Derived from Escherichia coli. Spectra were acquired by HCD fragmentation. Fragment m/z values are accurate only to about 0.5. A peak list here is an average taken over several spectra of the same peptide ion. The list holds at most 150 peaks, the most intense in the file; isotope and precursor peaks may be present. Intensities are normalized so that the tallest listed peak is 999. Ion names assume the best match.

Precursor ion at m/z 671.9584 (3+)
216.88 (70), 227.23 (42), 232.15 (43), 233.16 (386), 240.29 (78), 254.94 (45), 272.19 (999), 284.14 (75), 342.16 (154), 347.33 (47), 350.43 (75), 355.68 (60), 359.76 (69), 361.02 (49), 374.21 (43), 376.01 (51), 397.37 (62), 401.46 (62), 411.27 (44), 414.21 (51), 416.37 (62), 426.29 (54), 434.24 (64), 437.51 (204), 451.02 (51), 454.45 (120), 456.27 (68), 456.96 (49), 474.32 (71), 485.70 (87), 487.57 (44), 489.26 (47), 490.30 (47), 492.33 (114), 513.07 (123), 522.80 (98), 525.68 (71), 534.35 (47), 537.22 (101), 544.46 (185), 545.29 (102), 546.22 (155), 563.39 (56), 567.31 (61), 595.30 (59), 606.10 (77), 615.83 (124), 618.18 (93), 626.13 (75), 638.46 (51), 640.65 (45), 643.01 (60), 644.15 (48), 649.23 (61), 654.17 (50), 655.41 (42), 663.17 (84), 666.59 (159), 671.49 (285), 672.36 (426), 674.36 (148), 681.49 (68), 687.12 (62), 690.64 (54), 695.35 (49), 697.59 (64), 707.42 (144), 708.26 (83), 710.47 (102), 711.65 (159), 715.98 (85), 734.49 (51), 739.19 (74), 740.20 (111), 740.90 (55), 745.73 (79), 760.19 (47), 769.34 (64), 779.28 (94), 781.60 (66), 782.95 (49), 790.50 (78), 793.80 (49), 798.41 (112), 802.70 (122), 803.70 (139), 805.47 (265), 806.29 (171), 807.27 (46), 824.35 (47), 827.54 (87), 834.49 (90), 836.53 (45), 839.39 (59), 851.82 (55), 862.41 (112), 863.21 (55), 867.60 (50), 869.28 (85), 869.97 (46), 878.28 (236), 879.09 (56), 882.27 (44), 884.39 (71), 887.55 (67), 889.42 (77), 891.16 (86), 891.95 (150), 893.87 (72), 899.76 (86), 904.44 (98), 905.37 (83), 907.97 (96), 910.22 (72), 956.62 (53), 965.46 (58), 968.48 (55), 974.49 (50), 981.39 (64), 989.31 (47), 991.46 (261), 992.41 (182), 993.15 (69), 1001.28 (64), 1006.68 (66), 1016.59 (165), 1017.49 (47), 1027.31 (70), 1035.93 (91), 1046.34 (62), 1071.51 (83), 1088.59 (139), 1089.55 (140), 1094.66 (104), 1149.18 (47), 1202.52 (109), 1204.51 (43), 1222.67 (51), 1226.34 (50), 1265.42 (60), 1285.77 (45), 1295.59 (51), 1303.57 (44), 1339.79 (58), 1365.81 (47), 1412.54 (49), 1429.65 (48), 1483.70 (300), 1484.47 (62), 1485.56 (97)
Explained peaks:
* 233.16 = b2-H2O
* 416.37 = y3
* 567.31 = b5
* 674.36 = y5
* 805.47 = y6
* 806.29 = y6 isotope
* 839.39 = b8
* 991.46 = y7
* 992.41 = y7 isotope
* 1088.59 = y8
* 1303.57 = y10
Best hit: YSNSN(+0.98)GSQSPWMEEQIR 0.90; or YSN(+0.98)SNGSQSPWMEEQIR 0.05
These differ only in where the modification sits.
PTMs: deamidation on N5; Molecular formula: C84H124N24O32S; Backbone bonds with an ion: 8 of 16